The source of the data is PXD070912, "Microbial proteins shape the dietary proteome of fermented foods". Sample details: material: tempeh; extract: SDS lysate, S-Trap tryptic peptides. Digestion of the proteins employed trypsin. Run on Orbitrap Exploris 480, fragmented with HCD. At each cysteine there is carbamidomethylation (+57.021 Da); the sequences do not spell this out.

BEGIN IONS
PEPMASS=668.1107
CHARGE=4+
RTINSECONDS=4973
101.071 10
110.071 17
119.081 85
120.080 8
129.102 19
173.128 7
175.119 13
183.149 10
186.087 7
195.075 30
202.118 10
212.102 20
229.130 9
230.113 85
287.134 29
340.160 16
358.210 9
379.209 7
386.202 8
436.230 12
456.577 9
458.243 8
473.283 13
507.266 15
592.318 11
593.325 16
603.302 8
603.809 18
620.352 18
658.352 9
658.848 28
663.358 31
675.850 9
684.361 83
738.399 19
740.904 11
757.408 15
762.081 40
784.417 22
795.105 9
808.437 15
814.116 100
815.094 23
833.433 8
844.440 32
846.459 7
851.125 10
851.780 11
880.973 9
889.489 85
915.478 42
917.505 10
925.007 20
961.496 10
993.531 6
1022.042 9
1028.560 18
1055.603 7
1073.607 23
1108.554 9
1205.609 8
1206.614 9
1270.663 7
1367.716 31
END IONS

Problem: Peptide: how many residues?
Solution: 26 residues long.

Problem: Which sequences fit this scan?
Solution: {"TQGVAGLGHAPISLPNQLASHFGLQR": "99%"}

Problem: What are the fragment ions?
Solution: Q immonium (101.07) | H immonium (110.07) | F immonium (120.08) | y1 (175.12) | internal QG (186.09) | a2 (202.12) | b2-H2O (212.10) | b2 (230.11) | b3 (287.13) | internal PNQ (340.16) | a4 (358.21) | y6++ (379.21) | b4 (386.20) | y12+++ (456.58) | y8++ (458.24) | y4 (473.28) | y16+++ (593.33) | y5 (620.35) | y12-NH3++ (675.85) | b8 (684.36) | y21+++ (738.40) | y13++ (740.90) | y6 (757.41) | y22+++ (762.08) | y14++ (784.42) | y23+++ (795.11) | y24+++ (814.12) | y7 (844.44) | y16-NH3++ (880.97) | y16++ (889.49) | y8 (915.48) | y17++ (925.01) | y18++ (993.53) | y19++ (1022.04) | y9 (1028.56) | y11 (1270.66) | y12 (1367.72)

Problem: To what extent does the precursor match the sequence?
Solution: -2.3 ppm, based on a calculated m/z of 668.1122.

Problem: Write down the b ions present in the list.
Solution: b2, b3, b4 and b8.